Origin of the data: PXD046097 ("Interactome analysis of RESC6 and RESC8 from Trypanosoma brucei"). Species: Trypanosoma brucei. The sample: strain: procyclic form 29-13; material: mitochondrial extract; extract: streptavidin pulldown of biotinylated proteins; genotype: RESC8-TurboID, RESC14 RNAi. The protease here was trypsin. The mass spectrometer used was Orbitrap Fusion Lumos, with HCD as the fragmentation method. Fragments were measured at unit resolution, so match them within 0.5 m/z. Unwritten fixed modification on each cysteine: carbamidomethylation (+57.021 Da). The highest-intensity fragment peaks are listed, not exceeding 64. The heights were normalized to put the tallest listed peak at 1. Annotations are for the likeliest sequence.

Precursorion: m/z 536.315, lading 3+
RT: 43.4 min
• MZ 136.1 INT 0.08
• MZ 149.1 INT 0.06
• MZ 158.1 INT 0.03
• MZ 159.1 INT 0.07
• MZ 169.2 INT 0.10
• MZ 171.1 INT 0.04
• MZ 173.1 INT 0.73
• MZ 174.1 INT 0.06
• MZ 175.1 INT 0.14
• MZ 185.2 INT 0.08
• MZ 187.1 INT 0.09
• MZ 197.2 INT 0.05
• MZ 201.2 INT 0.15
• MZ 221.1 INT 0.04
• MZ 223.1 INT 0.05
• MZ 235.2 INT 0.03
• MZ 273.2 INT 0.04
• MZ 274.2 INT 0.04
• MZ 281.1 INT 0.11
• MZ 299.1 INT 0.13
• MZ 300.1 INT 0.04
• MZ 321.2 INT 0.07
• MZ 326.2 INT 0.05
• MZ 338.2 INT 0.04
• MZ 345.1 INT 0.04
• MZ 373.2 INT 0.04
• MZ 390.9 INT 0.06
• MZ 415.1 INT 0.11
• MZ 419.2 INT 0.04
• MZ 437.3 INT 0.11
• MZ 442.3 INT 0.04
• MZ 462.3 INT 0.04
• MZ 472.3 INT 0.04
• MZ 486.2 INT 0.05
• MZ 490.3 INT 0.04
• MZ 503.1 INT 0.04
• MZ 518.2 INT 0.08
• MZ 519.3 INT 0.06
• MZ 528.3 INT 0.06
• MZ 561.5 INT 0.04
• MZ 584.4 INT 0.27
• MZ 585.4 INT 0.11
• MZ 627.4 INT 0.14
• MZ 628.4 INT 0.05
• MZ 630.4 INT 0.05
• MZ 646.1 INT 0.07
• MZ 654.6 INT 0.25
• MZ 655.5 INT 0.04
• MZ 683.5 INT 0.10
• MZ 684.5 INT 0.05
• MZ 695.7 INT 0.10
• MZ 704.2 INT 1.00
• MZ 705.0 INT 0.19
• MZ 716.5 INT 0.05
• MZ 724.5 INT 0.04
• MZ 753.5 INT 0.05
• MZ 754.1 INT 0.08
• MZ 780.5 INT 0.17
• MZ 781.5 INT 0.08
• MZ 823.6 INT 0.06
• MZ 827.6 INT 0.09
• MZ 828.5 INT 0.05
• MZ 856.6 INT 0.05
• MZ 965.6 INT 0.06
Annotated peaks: {"175.1": "y1 +R", "338.2": "y2 +Y", "437.3": "y3 +V", "584.4": "y4 +F", "683.5": "y5 +V", "780.5": "y6 +P", "965.6": "y8 +GK", "561.5": "y9++ +R", "654.6": "y10++ +W", "704.2": "y11++ +V", "753.5": "y12++ +V", "201.2": "b2 +TV", "486.2": "b4 +VW", "827.6": "b7 +RGK", "158.1": "y1-NH3", "321.2": "y2-NH3", "173.1": "a2", "136.1": "immonium Y", "159.1": "immonium W", "585.4": "y4 iso1", "684.5": "y5 iso1", "781.5": "y6 iso1", "828.5": "b7 iso1"}
Peptide call: TVVWRGKPVFVYR
Confidence in the match: firm, 99%
Modified residues: none
Theoretical neutral mass: 1605.9144 Da
Share of listed intensity explained: 60%
Organism: Trypanosoma brucei
Precursor neutral mass: 1605.923 Da
Residues the ladder does not order: G6-K7